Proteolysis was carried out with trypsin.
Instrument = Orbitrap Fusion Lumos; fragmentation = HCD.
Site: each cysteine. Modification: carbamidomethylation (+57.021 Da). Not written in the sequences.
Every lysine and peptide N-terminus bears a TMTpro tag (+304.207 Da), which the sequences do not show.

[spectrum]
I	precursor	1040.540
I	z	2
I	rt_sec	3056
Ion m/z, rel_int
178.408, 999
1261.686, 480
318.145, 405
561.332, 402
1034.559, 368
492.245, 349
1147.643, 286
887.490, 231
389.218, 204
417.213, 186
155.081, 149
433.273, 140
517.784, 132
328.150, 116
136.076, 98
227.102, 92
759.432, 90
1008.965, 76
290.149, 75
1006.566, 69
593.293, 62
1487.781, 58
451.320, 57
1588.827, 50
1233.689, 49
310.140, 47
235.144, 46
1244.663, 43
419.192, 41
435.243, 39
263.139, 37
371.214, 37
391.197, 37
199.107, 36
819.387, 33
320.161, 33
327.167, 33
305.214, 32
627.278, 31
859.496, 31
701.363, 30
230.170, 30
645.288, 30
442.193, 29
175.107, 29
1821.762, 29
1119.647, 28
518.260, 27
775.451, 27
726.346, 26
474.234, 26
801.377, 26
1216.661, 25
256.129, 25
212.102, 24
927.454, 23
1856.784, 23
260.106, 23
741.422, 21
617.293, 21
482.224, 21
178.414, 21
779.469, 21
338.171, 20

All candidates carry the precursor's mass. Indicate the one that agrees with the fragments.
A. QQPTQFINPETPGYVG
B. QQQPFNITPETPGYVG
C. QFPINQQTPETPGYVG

A.

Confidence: very strong
Annotated peaks: imm. Y at 136.08; int(PG) at 155.08; y2 at 175.11; int(PT) at 199.11; int(NP) at 212.10; int(PE) at 227.10; int(YV-CO) at 235.14; int(TPG) at 256.13; int(YV) at 263.14; cleaved tag at 305.21; int(PET-H2O) at 310.14; int(PGY) at 318.15; y3-H2O at 320.16; int(QPT) at 327.17; int(PET) at 328.15; y3 at 338.17; int(QFI) at 389.22; int(PGYV) at 417.21; int(TPGY) at 419.19; b1 at 433.27; int(NPET) at 442.19; int(PTQF) at 474.23; int(PETPG) at 482.22; y5 at 492.25; b2 at 561.33; y6 at 593.29; int(PETPGY) at 645.29; int(PTQFIN) at 701.36; b4-H2O at 741.42; b4 at 759.43; y8-H2O at 801.38; y8 at 819.39; a5 at 859.50; b5 at 887.49; a6 at 1006.57; b6 at 1034.56; a7 at 1119.65; b7 at 1147.64; a8 at 1233.69; b8-NH3 at 1244.66; b8 at 1261.69; b10 at 1487.78; b11 at 1588.83